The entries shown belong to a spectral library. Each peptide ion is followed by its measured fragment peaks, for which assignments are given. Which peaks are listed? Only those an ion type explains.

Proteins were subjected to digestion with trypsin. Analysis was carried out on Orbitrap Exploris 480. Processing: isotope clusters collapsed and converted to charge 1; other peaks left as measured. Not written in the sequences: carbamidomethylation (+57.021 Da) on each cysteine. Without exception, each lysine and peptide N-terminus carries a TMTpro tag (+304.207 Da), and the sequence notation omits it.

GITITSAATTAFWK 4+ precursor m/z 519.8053
• 120.080 — 79 "imm. F"
• 159.076 — 11 "internal SA"
• 159.092 — 73 "imm. W"
• 305.214 — 8 "tag ion"
• 331.160 — 5 "internal TSAA"
• 362.236 — 24 "b(1)"
• 447.324 — 9 "a(2)"
• 451.319 — 100 "y(1)"
• 475.319 — 31 "b(2)"
• 558.356 — 41 "b(3)-H2O"
• 576.367 — 76 "b(3)"
• 620.372 — 36 "y(2)-NH3"
• 637.399 — 63 "y(2)"
• 671.441 — 12 "b(4)-H2O"
• 689.451 — 29 "b(4)"
• 772.488 — 21 "b(5)-H2O"
• 784.467 — 18 "y(3)"
• 790.499 — 14 "b(5)"
• 930.557 — 20 "b(7)-H2O"
Confidence: confident

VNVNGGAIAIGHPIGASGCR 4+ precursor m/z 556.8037
• 110.071 — 32 "imm. H"
• 157.133 — 6 "internal AI-CO"
• 167.092 — 14 "internal GH-CO"
• 172.071 — 4 "internal NG"
• 175.119 — 4 "y(1)"
• 185.128 — 4 "internal AI"
• 195.087 — 11 "internal GH"
• 214.118 — 2 "internal NV"
• 229.092 — 4 "internal NGG"
• 305.214 — 7 "tag ion"
• 308.171 — 4 "internal IGH"
• 376.286 — 7 "a(1)"
• 379.207 — 4 "internal AIGH"
• 404.282 — 26 "b(1)"
• 409.201 — 5 "y(8)^2+"
• 468.726 — 6 "y(9)-H2O^2+"
• 477.730 — 4 "y(9)^2+"
• 518.324 — 48 "b(2)"
• 589.396 — 4 "a(3)"
• 607.259 — 16 "y(6)"
• 617.393 — 20 "b(3)"
• 720.345 — 8 "y(7)"
• 731.437 — 2 "b(4)"
• 799.387 — 2 "y(8)-H2O"
• 817.396 — 100 "y(8)"
• 828.450 — 7 "b(6)-NH3"
• 845.476 — 4 "b(6)"
• 899.490 — 10 "b(7)-NH3"
• 954.451 — 4 "y(9)"
• 1011.476 — 18 "y(10)"
• 1195.594 — 17 "y(12)"
Confidence: confident